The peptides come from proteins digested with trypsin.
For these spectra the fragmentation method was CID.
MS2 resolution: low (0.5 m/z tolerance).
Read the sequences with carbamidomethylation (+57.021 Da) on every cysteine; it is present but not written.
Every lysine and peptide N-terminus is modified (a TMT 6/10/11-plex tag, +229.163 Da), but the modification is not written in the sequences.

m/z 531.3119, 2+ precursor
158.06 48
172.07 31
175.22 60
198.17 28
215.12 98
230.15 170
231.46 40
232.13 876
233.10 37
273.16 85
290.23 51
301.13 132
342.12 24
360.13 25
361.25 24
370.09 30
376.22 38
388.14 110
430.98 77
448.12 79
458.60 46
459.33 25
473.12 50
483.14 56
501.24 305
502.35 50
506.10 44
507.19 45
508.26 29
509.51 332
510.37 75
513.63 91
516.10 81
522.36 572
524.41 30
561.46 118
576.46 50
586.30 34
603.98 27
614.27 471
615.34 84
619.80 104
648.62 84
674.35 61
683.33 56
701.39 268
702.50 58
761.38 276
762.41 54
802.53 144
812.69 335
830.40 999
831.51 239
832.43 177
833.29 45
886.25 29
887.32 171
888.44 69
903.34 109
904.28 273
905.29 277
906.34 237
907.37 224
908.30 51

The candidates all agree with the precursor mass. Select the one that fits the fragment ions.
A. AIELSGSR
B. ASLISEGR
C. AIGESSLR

Answer: B, ASLISEGR.

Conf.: 99%
Identified fragments: 830.40 = b6 | 232.13 = y2 | 522.36 = prec-H2O^2 | 614.27 = b4 | 501.24 = b3 | 761.38 = y7 | 701.39 = b5 | 831.51 = b6 M+1 | 887.32 = b7 | 301.13 = b1 | 388.14 = b2 | 215.12 = y2-NH3 | 273.16 = a1 | 615.34 = b4 M+1 | 448.12 = y4 | 888.44 = b7 M+1 | 674.35 = y6 | 702.50 = b5 M+1 | 683.33 = b5-H2O | 762.41 = y7 M+1 | 502.35 = b3 M+1 | 158.06 = y1-NH3 | 586.30 = a4 | 370.09 = b2-H2O | 360.13 = a2